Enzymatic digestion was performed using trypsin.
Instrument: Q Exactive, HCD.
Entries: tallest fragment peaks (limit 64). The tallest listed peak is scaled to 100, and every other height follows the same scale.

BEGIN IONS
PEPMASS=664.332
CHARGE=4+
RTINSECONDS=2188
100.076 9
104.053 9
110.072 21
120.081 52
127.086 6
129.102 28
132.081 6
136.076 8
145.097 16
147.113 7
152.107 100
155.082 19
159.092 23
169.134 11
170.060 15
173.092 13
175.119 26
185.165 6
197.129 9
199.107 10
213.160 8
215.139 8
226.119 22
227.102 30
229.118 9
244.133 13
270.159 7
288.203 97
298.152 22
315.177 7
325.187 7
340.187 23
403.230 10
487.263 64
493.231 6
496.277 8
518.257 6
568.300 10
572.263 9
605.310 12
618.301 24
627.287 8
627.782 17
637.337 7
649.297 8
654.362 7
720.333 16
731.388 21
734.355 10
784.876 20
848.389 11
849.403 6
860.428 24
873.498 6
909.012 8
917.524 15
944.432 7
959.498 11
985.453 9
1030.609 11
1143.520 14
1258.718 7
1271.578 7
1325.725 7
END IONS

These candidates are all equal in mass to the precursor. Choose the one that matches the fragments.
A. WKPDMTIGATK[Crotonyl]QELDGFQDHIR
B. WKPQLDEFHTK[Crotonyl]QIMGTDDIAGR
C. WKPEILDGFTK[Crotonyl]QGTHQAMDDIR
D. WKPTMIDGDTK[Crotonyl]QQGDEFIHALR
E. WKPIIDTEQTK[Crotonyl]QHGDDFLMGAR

The answer is C.

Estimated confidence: confident, 99%
Ions assigned:
mz,ion
104.053,imm. M
110.072,imm. H
120.081,imm. F
159.092,imm. W
175.119,y1
199.107,internal-PE-CO
227.102,internal-PE
229.118,internal-LD
288.203,y2
298.152,b2-NH3
325.187,internal-K[Crotonyl]Q
340.187,internal-PEI
403.230,y3
493.231,y8²⁺
518.257,y4
568.300,internal-PEILD
572.263,y10²⁺
627.287,y11-H2O²⁺
627.782,y11-NH3²⁺
637.337,b5-NH3
649.297,y5
654.362,b5
720.333,y6
734.355,y12²⁺
784.876,y13²⁺
848.389,y7
849.403,y14-H2O²⁺
944.432,y16²⁺
985.453,y8
1143.520,y10
1271.578,y11